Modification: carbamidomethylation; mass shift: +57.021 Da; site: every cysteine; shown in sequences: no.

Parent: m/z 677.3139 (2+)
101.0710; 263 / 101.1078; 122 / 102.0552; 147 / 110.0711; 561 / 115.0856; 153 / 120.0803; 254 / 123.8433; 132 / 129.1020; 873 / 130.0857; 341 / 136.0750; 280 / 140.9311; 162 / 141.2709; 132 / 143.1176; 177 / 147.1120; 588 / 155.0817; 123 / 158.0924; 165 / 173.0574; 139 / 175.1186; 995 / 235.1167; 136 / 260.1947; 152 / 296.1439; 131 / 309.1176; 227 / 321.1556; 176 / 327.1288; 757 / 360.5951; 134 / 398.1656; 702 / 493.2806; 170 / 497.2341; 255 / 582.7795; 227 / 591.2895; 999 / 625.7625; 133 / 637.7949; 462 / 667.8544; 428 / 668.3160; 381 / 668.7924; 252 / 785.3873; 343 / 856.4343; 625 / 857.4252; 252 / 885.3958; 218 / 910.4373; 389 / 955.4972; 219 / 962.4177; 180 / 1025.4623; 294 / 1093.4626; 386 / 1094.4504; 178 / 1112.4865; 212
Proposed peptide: GDRDELQAMYR (confident)
Monoisotopic mass: 1352.6143 Da
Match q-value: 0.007
Precursor neutral mass: 1352.613 Da
Residues the ladder does not order: G1-D2, E5-L6, Q7-A8, M9-Y10
Annotation:
m/z 591.2895: y9++
m/z 175.1186: y1+
m/z 910.4373: y7+
m/z 668.3160: y5+
m/z 1025.4623: y8+
m/z 136.0750: Y immonium
m/z 101.0710: Q immonium
m/z 668.7924: precursor-NH3++
m/z 582.7795: y9-NH3++
m/z 885.3958: b8+
m/z 321.1556: y2-NH3+
m/z 158.0924: y1-NH3+
m/z 102.0552: E immonium
m/z 173.0574: b2+

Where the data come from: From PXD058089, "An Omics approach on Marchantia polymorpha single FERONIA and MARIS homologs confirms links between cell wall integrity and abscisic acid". This sample is of Marchantia polymorpha origin. Experimental condition: run type: fraction series; material: thallus with rhizoids; pooled conditions: Tak-1, Tak-2, Mpfer-1, Mpmri-1; extract: strong cation exchange fractionation; fraction: SCX fraction 8. Proteins were proteolysed with trypsin. How were the spectra acquired? On Q Exactive Plus, using HCD.